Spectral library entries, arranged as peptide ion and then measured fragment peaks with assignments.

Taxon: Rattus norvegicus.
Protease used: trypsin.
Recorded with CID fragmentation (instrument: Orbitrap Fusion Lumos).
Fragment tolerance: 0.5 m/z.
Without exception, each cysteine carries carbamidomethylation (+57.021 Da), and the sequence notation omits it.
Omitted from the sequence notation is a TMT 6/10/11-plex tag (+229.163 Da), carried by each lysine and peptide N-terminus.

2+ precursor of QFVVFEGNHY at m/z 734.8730
246.17 <4>
319.08 <9> y2
358.23 <6> b1
376.29 <8>
473.09 <5> y4-NH3
490.21 <11> y4
523.27 <16>
545.26 <8>
601.39 <5>
604.38 <12> b3
614.64 <4>
619.28 <4> y5
621.66 <16>
622.34 <7>
630.33 <32>
635.49 <5>
644.34 <71> b9^2+
647.68 <9>
651.38 <5>
653.37 <23>
678.57 <5>
700.09 <4>
703.39 <22> b4
711.97 <7>
716.63 <8>
717.43 <14>
726.14 <100> prec-H2O^2+
727.05 <7>
749.03 <4>
752.50 <3>
756.80 <4>
762.98 <6>
766.24 <11> y6
780.46 <17>
799.60 <4>
805.43 <7>
808.97 <4>
828.88 <5>
829.48 <22>
830.26 <3>
848.62 <9>
850.40 <14> b5
854.52 <30>
855.35 <3>
865.34 <5> y7
878.62 <3>
914.16 <4>
921.61 <8>
964.60 <4>
971.13 <17>
978.77 <17>
979.51 <37> b6
987.04 <5>
1014.15 <4>
1022.42 <6>
1023.27 <10>
1024.45 <3>
1028.72 <6>
1036.60 <9> b7
1053.56 <9>
1111.54 <4> y9
1143.79 <4>
1150.66 <50> b8
1311.56 <3>
Assignment confidence: near certain, 99%